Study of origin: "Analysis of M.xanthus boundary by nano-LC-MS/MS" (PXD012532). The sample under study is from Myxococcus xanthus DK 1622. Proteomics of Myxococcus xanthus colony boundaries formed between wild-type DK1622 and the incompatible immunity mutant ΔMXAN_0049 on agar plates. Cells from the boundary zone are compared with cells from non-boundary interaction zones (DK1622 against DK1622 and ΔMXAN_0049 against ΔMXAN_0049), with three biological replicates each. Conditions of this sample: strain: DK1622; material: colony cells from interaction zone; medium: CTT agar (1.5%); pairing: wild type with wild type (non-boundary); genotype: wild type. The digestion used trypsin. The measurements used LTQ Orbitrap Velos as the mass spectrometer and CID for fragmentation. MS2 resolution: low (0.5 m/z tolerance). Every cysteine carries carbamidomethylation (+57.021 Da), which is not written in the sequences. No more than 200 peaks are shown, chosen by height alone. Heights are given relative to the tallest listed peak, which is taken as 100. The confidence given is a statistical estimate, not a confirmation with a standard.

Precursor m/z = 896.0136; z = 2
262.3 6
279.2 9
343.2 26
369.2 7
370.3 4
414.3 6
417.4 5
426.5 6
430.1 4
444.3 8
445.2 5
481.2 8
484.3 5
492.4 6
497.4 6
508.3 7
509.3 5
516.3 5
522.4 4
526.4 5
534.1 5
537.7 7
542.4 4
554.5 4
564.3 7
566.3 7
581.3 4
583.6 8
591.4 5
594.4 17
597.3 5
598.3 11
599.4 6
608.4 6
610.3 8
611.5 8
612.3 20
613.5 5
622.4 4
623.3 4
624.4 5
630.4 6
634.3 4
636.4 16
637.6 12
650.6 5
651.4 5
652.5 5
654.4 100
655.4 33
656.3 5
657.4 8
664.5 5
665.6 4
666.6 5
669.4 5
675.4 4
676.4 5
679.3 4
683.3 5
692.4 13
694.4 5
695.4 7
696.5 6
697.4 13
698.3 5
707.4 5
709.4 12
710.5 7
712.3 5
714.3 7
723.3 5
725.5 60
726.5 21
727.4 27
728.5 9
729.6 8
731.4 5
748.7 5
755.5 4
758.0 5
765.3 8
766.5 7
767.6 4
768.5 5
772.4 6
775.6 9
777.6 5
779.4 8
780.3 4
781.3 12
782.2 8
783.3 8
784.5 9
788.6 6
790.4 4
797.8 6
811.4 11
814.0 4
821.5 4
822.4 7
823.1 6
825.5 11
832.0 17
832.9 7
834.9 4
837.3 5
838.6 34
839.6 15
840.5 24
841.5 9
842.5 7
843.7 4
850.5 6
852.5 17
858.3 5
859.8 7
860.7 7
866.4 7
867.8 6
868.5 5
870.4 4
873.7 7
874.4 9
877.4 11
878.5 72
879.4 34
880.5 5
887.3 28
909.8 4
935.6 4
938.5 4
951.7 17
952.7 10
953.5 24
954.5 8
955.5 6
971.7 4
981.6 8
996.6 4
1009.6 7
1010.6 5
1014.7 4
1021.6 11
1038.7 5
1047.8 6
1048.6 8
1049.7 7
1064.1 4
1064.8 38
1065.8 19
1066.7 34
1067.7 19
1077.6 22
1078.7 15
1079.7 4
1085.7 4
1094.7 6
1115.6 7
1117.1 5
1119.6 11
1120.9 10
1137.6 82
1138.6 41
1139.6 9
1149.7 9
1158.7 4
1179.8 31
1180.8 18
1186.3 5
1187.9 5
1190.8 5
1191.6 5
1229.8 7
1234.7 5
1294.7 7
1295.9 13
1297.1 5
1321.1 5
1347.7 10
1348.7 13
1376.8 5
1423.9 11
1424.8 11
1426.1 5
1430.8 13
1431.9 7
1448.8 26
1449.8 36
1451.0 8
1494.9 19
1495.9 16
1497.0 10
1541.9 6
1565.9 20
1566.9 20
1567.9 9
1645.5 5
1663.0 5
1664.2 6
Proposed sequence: KPAAEDDLLLAPLTPVK
How sure: very high
Next best: none in contention
Elemental formula: C82H139N19O25; Calculated monoisotopic mass: 1790.0190 Da; Intensity explained: 48%; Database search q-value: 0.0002; Source protein: PEGA domain-containing protein (MXAN_5738, Q1D0E8); Protein positions: 65-81; Precursor neutral mass: 1790.013 Da
Fragment assignments: 343.2 [y(3)]; 444.3 [y(4)]; 654.4 [y(6)]; 725.5 [y(7)]; 838.6 [y(8)]; 951.7 [y(9)]; 1064.8 [y(10)]; 1179.8 [y(11)]; 1423.9 [y(13)]; 1494.9 [y(14)]; 1565.9 [y(15)]; 1663.0 [y(16)]; 832.0 [y(16)^2+]; 497.4 [b(5)]; 612.3 [b(6)]; 727.4 [b(7)]; 840.5 [b(8)]; 953.5 [b(9)]; 1066.7 [b(10)]; 1137.6 [b(11)]; 1234.7 [b(12)]; 1347.7 [b(13)]; 1448.8 [b(14)]; 636.4 [y(6)-H2O]; 279.2 [b(3)-H2O]; 594.4 [b(6)-H2O]; 709.4 [b(7)-H2O]; 935.6 [b(9)-H2O]; 1048.6 [b(10)-H2O]; 1119.6 [b(11)-H2O]; 1430.8 [b(14)-H2O]; 887.3 [precursor-H2O^2+]; 613.5 [b(6) isotope]; 655.4 [y(6) isotope]; 726.5 [y(7) isotope]; 728.5 [b(7) isotope]; 839.6 [y(8) isotope]; 841.5 [b(8) isotope]; 952.7 [y(9) isotope]; 954.5 [b(9) isotope]; 1065.8 [y(10) isotope]; 1067.7 [b(10) isotope]; 1138.6 [b(11) isotope]; 1180.8 [y(11) isotope]; 1424.8 [y(13) isotope]; 1431.9 [b(14)-H2O isotope]; 1495.9 [y(14) isotope]; 1566.9 [y(15) isotope]; 1664.2 [y(16) isotope]